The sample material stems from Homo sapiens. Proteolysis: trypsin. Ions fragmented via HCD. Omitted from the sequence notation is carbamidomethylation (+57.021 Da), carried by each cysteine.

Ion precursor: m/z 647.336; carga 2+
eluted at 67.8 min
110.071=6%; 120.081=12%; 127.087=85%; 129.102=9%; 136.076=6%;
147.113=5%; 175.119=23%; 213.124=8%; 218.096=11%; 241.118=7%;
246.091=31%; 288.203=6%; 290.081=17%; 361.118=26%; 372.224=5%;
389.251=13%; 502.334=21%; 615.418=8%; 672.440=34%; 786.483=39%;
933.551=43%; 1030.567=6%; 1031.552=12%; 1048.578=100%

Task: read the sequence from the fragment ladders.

The precursor appears at m/z 647.336 with charge 2+; its neutral mass is 1292.657 Da.

Beginning at water plus a proton (19.018), read the y ions from the C-terminus:
y1 175.119: +156.101 = R
y2 288.203: +113.084 = L/I
y3 389.251: +101.048 = T
y4 502.334: +113.083 = L/I
y5 615.418: +113.084 = L/I
y6 672.440: +57.022 = G
y7 786.483: +114.043 = N
y8 933.551: +147.068 = F
y9 1048.578: +115.027 = D
Subtract the last y ion from the whole peptide (MH+): 245.09 = possibly M + N

With a proton (1.007) as the starting point, the b ladder from the N-terminus reads:
b2 246.091: +245.084 = possibly M + N
b3 361.118: +115.027 = D

So far the sequence reads <gap 245.084>DFNGLLTLR, with masses in place of the unread parts. L is written for L/I.

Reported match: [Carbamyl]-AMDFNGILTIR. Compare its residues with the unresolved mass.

Gap 245.084 -> [Carbamyl]-AM (245.083)
Whole peptide: calculated 1292.655 Da, measured 1292.657.

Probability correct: 99%
Peak annotations: 120.081 is immonium F; 175.119 is y1; 218.096 is a2; 246.091 is b2; 288.203 is y2; 361.118 is b3; 372.224 is y3-NH3; 389.251 is y3; 502.334 is y4; 615.418 is y5; 672.440 is y6; 786.483 is y7; 933.551 is y8; 1030.567 is y9-H2O; 1031.552 is y9-NH3; 1048.578 is y9